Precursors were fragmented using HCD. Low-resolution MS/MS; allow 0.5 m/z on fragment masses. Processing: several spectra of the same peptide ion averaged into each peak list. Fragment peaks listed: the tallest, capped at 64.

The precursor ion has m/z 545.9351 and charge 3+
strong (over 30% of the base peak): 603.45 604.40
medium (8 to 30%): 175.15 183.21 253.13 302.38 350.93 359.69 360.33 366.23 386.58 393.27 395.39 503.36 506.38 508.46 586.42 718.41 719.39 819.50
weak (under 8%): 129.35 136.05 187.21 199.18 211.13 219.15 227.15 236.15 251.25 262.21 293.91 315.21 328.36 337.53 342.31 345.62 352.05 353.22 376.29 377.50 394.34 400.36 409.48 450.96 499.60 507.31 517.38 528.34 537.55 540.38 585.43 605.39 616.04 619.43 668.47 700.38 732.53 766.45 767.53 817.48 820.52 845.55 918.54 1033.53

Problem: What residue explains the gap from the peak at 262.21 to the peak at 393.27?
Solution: The difference is 131.06, which corresponds to methionine (M), residue mass 131.04.

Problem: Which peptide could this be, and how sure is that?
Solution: DHIHTNVTDPIMSR
How sure: 0.99
Competing matches: nothing close

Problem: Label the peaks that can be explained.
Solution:
603.45 → y5
718.41 → y6 or b6
359.69 → b6++ or y6++
393.27 → y3
302.38 → y5++
350.93 → b6-H2O++ or y6-H2O++
253.13 → b2
506.38 → y4
819.50 → y7
175.15 → y1
366.23 → b3
586.42 → y5-NH3 or b5-H2O
503.36 → b4
508.46 → b9-H2O++ or y9-NH3++
820.52 → y7 13C
376.29 → y3-NH3
817.48 → b7
507.31 → y4 13C
1033.53 → b9
585.43 → y5-H2O
394.34 → y3 13C
262.21 → y2

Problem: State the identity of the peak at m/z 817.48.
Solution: The signal at m/z 817.48 corresponds to b7, namely the first 7 residues (DHIHTNV), charge 1+.

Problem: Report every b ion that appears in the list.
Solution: b2, b3, b4, b7 and b9.

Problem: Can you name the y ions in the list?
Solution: y1, y2, y3, y4, y5 and y7.